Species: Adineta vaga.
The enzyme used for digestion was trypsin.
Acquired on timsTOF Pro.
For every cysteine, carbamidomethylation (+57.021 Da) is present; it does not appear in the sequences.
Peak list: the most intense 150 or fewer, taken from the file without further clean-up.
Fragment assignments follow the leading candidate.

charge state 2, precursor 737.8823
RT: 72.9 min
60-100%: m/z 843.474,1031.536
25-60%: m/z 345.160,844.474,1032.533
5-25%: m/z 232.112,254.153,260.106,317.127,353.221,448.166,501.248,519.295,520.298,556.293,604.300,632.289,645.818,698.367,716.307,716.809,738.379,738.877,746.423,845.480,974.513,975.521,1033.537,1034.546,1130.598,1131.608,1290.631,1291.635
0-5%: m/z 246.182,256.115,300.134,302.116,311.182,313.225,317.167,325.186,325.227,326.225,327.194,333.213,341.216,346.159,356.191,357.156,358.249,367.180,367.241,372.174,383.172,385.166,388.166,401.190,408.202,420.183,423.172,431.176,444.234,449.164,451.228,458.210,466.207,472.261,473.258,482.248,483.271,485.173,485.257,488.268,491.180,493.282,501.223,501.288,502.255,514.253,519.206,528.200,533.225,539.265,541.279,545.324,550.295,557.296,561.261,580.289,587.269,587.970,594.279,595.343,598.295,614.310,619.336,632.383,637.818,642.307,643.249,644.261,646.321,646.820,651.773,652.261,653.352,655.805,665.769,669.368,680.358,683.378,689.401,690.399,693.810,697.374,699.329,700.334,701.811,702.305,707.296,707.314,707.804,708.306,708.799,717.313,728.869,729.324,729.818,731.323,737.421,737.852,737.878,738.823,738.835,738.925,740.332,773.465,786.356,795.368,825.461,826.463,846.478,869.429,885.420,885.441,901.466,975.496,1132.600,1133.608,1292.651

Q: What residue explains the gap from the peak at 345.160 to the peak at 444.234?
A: Observed 99.074, residue mass 99.068, matched to valine (V).

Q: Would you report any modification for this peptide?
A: Negative.

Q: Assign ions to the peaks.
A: y2 (246.182), y3 (333.213), y4 (519.295), y5 (632.383), y6 (689.401), y7 (746.423), y8 (843.474), y9 (974.513), y10 (1031.536), y11 (1130.598), y12 (1290.631), y12^2+ (645.818), b3 (345.160), b4 (444.234), b5 (501.248), b6 (632.289), b8 (786.356), y4-H2O (501.288), y8-H2O (825.461), a3 (317.167), a5 (473.258), a6 (604.300), parent-H2O^2+ (728.869), parent^2+ (737.878), internal CV-CO (232.112), internal CV (260.106), internal CVG (317.127), internal PGGL (325.186), internal CVGM (448.166), internal PGGLWS (598.295), b5 iso1 (502.255), y4 iso1 (520.298), y12^2+ iso1 (646.321), y12^2+ iso2 (646.820), y6 iso1 (690.399), y8-H2O iso1 (826.463), y8 iso1 (844.474), y8 iso2 (845.480), y8 iso3 (846.478), y9 iso1 (975.521), y10 iso1 (1032.533), y10 iso2 (1033.537), y10 iso3 (1034.546), y11 iso1 (1131.608), y12 iso1 (1291.635)

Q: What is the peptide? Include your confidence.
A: ALCVGMPGGLWSVK - 0.99

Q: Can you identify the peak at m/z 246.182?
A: m/z 246.182 is identified as y2, representing the last 2 residues (VK), charge 1+.

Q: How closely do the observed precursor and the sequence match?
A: Compared with the calculated m/z (737.8809), the error amounts to +1.9 ppm.